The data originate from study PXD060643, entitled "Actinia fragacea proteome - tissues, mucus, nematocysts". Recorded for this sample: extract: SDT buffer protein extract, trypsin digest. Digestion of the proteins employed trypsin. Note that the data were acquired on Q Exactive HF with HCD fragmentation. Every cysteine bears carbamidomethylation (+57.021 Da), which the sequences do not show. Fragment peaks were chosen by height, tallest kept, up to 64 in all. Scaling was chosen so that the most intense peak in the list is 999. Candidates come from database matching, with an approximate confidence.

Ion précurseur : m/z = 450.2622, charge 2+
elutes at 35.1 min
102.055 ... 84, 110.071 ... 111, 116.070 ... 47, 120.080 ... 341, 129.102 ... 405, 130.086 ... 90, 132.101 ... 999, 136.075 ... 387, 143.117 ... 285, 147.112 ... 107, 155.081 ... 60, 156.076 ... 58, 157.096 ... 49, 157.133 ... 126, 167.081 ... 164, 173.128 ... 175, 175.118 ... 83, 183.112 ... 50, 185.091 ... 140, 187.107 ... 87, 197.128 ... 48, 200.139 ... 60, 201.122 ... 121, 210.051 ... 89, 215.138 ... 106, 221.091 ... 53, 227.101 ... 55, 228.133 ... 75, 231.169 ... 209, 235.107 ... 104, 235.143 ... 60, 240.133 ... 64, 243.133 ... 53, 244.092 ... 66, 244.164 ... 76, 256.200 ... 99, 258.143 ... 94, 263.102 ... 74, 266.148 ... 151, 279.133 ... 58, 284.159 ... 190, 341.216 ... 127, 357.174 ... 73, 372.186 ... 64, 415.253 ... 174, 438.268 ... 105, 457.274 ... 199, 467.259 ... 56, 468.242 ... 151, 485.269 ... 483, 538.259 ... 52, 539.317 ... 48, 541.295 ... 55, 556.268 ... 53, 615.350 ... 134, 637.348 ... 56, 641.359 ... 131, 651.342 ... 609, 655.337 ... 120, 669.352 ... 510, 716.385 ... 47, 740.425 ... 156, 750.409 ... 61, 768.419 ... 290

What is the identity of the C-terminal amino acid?
Leucine or isoleucine, i.e. L/I.

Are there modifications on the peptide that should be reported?
The answer is no.

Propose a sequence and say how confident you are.
KENIPSVL
Confidence: 0.98
Close rivals: nothing close

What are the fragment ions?
- 102.06: imm E
- 132.10: y_1
- 231.17: y_2
- 240.13: b_2-H2O
- 258.14: b_2
- 266.15: internal PSV-H2O
- 284.16: internal PSV
- 357.17: internal ENI
- 372.19: b_3
- 415.25: y_4
- 457.27: a_4
- 467.26: b_4-H2O
- 468.24: b_4-NH3
- 485.27: b_4
- 641.36: a_6
- 651.34: b_6-H2O
- 669.35: b_6
- 740.43: a_7
- 750.41: b_7-H2O
- 768.42: b_7

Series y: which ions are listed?
y1, y2 and y4.

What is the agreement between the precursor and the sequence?
m/z calculated: 450.2635. Resulting error: -2.8 ppm.